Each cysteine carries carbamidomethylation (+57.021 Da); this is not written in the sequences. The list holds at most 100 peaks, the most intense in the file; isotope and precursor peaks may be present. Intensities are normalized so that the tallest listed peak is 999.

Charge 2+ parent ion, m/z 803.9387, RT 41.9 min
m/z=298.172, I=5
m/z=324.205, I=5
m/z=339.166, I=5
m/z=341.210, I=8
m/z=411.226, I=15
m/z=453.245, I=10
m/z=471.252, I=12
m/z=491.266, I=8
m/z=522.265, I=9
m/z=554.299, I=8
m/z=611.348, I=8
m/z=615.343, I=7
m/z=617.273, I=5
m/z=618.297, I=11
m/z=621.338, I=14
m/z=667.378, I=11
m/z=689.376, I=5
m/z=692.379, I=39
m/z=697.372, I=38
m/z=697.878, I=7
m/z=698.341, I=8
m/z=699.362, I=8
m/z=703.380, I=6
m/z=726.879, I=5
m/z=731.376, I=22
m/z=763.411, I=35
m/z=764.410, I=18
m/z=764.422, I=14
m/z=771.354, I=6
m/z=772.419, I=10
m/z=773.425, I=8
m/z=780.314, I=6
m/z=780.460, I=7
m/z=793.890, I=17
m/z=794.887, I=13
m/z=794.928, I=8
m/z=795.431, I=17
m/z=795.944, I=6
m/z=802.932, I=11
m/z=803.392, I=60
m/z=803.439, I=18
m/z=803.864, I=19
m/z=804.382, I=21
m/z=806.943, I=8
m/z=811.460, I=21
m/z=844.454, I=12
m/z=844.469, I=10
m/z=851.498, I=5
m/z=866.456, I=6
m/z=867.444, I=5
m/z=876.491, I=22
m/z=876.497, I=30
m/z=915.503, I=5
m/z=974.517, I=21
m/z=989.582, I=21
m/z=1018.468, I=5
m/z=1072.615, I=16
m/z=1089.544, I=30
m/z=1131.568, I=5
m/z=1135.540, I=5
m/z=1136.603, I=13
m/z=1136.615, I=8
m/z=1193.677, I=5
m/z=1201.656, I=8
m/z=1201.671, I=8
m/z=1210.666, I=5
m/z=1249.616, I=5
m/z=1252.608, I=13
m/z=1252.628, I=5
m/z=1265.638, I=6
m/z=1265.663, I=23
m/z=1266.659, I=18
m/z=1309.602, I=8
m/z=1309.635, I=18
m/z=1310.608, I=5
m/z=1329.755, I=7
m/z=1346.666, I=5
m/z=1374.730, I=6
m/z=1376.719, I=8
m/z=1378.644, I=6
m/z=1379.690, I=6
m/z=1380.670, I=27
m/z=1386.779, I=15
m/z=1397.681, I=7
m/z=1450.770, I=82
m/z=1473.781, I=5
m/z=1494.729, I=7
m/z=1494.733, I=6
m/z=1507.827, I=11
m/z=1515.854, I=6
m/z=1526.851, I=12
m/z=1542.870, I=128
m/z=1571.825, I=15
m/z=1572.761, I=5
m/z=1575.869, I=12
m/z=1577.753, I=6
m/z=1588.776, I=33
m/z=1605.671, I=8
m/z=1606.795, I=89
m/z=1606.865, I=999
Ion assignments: 522.265 [y4]; 621.338 [y5]; 692.379 [y6]; 763.411 [y7]; 876.491 [y8]; 989.582 [y9]; 1136.603 [y10]; 1265.663 [y11]; 697.372 [y12(2+)]; 1450.770 [y13]; 471.252 [b5]; 618.297 [b6]; 731.376 [b7]; 844.454 [b8]; 915.503 [b9]; 1072.615 [y10-CH4SO]; 1201.656 [y11-CH4SO]; 1329.755 [y12-CH4SO]; 1376.719 [y12-NH3]; 1386.779 [y13-CH4SO]; 324.205 [b4-H2O]; 453.245 [b5-H2O]; 667.378 [b7-CH4SO]; 780.460 [b8-CH4SO]; 851.498 [b9-CH4SO]; 703.380 [a7]; 794.928 [precursor-H2O(2+)]; 795.431 [precursor-NH3(2+)]; 1606.865 [precursor]; 697.878 [y12(2+) isotope]; 764.410 [y7 isotope]; 1266.659 [y11 isotope]
Leading candidate: GVGKEM[Oxidation]LIAAVEFAR (99%)
Mods: oxidation on M6
Formula: C71H119N19O21S
Precursor mass error: +5.0 ppm
Share of listed intensity explained: 62%
Observed mass: 1605.863 Da
Order not shown by the fragments: G1-V2, E12-R15
Apparently also in the isolation window: INAGYDYLSTVYTK, charge 2, m/z 804.41; its peaks: 411.226 [y3]; 811.460 [y7]; 974.517 [y8]; 1089.544 [y9]; 1252.608 [y10]; 1309.635 [y11]; 1380.670 [y12]

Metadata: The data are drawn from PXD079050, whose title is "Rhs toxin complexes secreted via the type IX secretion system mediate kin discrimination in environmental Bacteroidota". The analysed material came from Chryseobacterium nematophagum. The sample: material: culture supernatant (secreted proteins); time: overnight culture; extract: TCA precipitation. Proteins were subjected to digestion with trypsin. Source instrument: timsTOF HT.